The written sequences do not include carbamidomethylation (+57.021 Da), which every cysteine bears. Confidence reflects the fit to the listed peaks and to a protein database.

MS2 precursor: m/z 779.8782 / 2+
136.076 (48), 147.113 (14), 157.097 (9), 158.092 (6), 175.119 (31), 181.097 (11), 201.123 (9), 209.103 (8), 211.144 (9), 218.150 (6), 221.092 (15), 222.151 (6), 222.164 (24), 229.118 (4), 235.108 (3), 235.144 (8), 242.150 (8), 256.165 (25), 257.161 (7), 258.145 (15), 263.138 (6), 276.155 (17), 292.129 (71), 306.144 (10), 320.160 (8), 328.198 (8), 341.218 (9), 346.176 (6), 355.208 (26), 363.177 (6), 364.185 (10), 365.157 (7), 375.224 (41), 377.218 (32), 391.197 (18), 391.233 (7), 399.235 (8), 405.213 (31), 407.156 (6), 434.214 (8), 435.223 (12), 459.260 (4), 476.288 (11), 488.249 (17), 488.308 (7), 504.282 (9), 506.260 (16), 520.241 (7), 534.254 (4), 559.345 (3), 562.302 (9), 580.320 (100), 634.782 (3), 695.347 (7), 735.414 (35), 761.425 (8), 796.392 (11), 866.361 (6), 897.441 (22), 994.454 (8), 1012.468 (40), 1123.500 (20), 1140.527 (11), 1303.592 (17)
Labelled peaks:
* 147.11 = y1
* 218.15 = y2
* 355.21 = y3
* 580.32 = y5
* 695.35 = y6
* 796.39 = y7
* 897.44 = y8
* 1012.47 = y9
* 1140.53 = y10
* 1303.59 = y11
* 157.10 = b2
* 256.17 = b3
* 201.12 = y2-NH3
* 994.45 = y9-H2O
* 1123.50 = y10-NH3
* 320.16 = internal GVY
* 363.18 = internal PQH
* 391.20 = internal VYQ
* 407.16 = internal YQD
* 434.21 = internal PQHA
* 136.08 = Y immonium
Best candidate: VGVYQDTTDPQHAK (firm, 99%)
Elemental formula: C67H103N19O24 | Precursor error: -0.3 ppm | Matched intensity: 42% | Bonds covered: 11 of 13 | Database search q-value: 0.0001 | Taxon: Cajanus cajan | Observed mass: 1557.742 Da

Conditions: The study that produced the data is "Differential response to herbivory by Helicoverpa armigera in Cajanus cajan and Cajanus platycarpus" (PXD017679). Sample origin: Cajanus cajan. Recorded for this sample: material: leaf. The protease here was trypsin. The instrument used was Q Exactive HF.